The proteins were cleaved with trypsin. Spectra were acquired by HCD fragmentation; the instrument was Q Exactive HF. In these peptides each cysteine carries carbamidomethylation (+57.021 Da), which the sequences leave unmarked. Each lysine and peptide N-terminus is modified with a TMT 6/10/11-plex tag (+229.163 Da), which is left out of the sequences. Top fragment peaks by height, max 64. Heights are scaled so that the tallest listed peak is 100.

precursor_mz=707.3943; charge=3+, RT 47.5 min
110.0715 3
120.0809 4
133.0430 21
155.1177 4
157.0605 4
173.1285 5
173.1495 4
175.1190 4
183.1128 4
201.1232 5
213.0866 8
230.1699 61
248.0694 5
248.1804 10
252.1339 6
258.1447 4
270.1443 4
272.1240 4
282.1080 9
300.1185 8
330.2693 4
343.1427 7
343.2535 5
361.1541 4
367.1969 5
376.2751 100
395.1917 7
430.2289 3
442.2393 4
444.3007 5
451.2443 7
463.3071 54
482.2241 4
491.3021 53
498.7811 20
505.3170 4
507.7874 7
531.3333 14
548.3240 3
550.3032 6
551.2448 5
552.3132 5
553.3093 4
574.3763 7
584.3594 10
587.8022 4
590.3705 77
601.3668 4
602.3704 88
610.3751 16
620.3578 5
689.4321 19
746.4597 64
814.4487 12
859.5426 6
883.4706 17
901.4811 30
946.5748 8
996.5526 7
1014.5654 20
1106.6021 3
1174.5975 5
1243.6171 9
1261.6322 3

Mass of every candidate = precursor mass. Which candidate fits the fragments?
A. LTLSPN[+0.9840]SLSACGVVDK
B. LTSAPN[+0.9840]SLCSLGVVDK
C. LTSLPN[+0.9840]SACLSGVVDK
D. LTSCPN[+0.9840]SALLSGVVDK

Final answer: B, LTSAPN[+0.9840]SLCSLGVVDK. Matched b and y ions stand at 7 for A, 17 for B, 12 for C and 10 for D.

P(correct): 0.98
Labelled peaks: 376.2751 = y1; 491.3021 = y2; 590.3705 = y3; 689.4321 = y4; 746.4597 = y5; 859.5426 = y6; 946.5748 = y7; 1106.6021 = y8; 343.2535 = b1; 444.3007 = b2; 531.3333 = b3; 602.3704 = b4; 814.4487 = b6; 901.4811 = b7; 1014.5654 = b8; 1174.5975 = b9; 1261.6322 = b10; 584.3594 = b4-H2O; 883.4706 = b7-H2O; 996.5526 = b8-H2O; 1243.6171 = b10-H2O; 574.3763 = a4; 173.1285 = int(SL-CO); 183.1128 = int(SL-H2O); 201.1232 = int(SL); 213.0866 = int(PN[+0.9840]); 248.0694 = int(CS); 258.1447 = int(SLG); 282.1080 = int(PN[+0.9840]S-H2O); 300.1185 = int(PN[+0.9840]S); 343.1427 = int(SLC-H2O); 361.1541 = int(SLC); 133.0430 = C(cam) immonium; 230.1699 = cleaved tag